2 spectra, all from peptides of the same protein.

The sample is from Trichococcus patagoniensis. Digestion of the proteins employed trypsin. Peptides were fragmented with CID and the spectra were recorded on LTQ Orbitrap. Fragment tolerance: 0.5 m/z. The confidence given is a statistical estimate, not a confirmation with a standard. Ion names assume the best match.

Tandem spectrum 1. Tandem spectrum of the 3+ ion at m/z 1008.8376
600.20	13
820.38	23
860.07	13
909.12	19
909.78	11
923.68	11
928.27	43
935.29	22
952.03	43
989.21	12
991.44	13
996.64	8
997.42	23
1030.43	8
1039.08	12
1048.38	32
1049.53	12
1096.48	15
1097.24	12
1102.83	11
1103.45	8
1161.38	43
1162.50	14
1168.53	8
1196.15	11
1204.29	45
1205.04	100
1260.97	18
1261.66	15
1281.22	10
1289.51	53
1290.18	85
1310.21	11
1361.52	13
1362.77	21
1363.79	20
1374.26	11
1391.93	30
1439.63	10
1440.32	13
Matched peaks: 820.38 = y7, 935.29 = y8, 1048.38 = y9, 1361.52 = y12, 1039.08 = y18++, 1096.48 = y19++, 1205.04 = y21++, 1289.51 = y23++, 909.12 = y24+++, 1391.93 = y25++, 928.27 = y25+++, 952.03 = y26+++, 989.21 = b19++, 1102.83 = b21++, 1196.15 = b23++, 1310.21 = b25++, 1374.26 = b26++, 1439.63 = b27++, 600.20 = b7-NH3, 1161.38 = y10 or y20++, 1260.97 = y22++ or b24++, 1049.53 = y9 M+1
Call: GNAGFGLSEDETEKEVSLILDGEEVKMK
Estimated probability: 0.99
Competing matches: n/a

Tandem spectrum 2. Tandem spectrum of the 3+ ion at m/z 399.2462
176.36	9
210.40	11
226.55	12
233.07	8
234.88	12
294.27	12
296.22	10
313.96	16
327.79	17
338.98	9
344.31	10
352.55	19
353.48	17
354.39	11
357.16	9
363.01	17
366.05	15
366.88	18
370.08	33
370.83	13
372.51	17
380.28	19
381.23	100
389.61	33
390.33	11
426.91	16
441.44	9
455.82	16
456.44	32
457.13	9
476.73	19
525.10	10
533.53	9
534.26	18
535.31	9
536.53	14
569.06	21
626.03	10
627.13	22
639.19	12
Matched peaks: 457.13 = y4, 627.13 = y6, 370.83 = y7++, 569.06 = b5, 626.03 = b6, 370.08 = b7++, 476.73 = b9++, 525.10 = b10++, 313.96 = y6++ or b6++
Call: RAVELGLNVPK
Estimated probability: 0.95
Competing matches: n/a

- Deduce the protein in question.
  Aconitate hydratase (C8U37_101223, A0A2T5IRD3).

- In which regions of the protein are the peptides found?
  GNAGFGLSEDETEKEVSLILDGEEVKMK (404-431), RAVELGLNVPK (461-471).

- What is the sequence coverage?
  The peptides include 39 of the 903 residues of the protein (4%).